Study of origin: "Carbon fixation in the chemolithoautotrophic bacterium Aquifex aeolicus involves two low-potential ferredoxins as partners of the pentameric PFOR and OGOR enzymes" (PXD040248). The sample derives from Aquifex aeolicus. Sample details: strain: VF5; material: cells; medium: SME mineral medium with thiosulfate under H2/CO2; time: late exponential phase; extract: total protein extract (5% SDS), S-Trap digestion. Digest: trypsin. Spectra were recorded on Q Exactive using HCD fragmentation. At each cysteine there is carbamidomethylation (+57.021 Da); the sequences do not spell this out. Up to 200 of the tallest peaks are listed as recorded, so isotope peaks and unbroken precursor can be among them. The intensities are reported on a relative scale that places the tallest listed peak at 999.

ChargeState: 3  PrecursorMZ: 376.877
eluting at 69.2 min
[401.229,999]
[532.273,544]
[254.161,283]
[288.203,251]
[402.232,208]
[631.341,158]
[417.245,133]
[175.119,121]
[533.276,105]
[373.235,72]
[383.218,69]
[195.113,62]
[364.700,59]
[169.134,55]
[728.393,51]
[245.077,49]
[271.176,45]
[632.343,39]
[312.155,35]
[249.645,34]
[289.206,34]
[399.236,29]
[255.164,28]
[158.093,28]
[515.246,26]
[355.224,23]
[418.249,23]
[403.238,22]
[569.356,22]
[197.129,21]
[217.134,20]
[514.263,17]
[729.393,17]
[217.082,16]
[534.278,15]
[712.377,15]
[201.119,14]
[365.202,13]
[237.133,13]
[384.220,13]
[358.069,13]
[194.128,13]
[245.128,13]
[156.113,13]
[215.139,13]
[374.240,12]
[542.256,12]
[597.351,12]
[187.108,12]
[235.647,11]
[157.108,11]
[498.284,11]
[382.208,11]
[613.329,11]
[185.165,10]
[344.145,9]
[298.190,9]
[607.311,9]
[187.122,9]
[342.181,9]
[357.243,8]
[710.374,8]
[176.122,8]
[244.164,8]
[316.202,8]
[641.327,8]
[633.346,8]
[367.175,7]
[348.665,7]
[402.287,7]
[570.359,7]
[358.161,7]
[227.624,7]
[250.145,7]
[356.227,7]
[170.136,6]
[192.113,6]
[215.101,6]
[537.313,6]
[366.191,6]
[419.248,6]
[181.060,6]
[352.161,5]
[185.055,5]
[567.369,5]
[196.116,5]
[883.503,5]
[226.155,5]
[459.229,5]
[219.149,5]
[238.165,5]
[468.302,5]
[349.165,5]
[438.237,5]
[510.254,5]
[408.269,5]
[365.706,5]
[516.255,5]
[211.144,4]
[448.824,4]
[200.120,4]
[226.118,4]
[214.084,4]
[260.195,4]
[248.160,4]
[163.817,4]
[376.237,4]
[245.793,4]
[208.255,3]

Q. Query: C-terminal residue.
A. Arginine (R)

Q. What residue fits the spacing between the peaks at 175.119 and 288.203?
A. Difference 113.084, in line with leucine or isoleucine (L/I) (residue mass 113.084).

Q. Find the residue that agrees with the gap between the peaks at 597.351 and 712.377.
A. The gap equals 115.026 and corresponds to aspartate (D), which has a residue mass of 115.027.

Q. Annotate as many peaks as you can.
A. 175.119 [y1 +R], 288.203 [y2 +I], 417.245 [y3 +E], 532.273 [y4 +D], 631.341 [y5 +V], 728.393 [y6 +P], 364.700 [y6 2+], 438.237 [y7 2+ +F], 254.161 [b2 +RP], 401.229 [b3 +F], 201.119 [b3 2+], 498.284 [b4 +P], 249.645 [b4 2+], 597.351 [b5 +V], 712.377 [b6 +D], 157.108 [y1-H2O], 158.093 [y1-NH3], 271.176 [y2-NH3], 399.236 [y3-H2O], 200.120 [y3-H2O 2+], 514.263 [y4-H2O], 515.246 [y4-NH3], 613.329 [y5-H2O], 237.133 [b2-NH3], 383.218 [b3-H2O], 192.113 [b3-H2O 2+], 373.235 [a3], 569.356 [a5], 169.134 [int(PV-CO)], 187.108 [int(VD-CO)], 197.129 [int(PV)], 215.101 [int(VD)], 217.082 [int(DE-CO)], 217.134 [int(PF-CO)], 245.077 [int(DE)], 245.128 [int(PF)], 312.155 [int(PVD)], 342.181 [int(PFP)], 344.145 [int(VDE)], 358.161 [int(DEI)], 170.136 [int(PV-CO) isotope], 176.122 [y1 isotope], 250.145 [b4 2+ isotope], 255.164 [b2 isotope], 289.206 [y2 isotope], 365.202 [y6 2+ isotope], 365.706 [y6 2+ 2nd isotope], 374.240 [a3 isotope], 384.220 [b3-H2O isotope], 402.232 [b3 isotope], 403.238 [b3 2nd isotope], 418.249 [y3 isotope], 533.276 [y4 isotope], 534.278 [y4 2nd isotope], 570.359 [a5 isotope], 632.343 [y5 isotope], 633.346 [y5 2nd isotope], 729.393 [y6 isotope]

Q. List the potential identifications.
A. RPFPVDEIR - 99%

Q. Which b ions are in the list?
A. b2, b3, b4, b5 and b6.